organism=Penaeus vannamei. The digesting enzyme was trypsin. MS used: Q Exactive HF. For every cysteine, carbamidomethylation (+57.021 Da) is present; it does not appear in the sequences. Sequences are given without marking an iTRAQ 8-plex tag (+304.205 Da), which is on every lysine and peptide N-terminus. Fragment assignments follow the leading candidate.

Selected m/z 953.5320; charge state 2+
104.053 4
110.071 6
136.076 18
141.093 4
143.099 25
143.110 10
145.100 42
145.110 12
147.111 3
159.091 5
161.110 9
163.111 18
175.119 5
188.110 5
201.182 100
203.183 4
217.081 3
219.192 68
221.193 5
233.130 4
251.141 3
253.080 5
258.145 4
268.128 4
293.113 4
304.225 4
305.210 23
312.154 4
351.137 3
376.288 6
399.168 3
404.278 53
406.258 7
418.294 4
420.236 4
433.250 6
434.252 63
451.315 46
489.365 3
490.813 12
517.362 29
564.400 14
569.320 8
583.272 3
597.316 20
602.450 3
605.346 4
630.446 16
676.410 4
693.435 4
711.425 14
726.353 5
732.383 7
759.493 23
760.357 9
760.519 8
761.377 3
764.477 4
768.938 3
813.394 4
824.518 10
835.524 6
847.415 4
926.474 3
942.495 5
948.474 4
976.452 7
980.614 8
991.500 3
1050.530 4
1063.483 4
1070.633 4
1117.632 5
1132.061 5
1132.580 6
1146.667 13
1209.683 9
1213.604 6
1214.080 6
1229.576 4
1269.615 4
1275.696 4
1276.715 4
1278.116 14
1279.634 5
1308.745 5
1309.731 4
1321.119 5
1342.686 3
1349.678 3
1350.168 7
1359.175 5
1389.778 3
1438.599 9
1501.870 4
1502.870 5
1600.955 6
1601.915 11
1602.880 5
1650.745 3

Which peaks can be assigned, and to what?
b1 = 434.25, y1 = 451.32, tag ion = 305.21, b2 = 597.32, Imm-Y = 136.08, y2 = 564.40, a2 = 569.32, a1 = 406.26, b3 = 726.35, b4 = 813.39, b8 = 1229.58, b5 = 926.47

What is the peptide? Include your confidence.
EYESLTSDLLK
P(correct): 0.99
Next best: n/a

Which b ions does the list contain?
b1, b2, b3, b4, b5 and b8.

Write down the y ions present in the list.
y1 and y2.

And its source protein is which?
Spectrin beta chain (C7M84_024728, A0A423U089), residues 299 to 309.

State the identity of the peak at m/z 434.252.
m/z 434.252 is labelled b1, which refers to the first residue (E), charge 1+.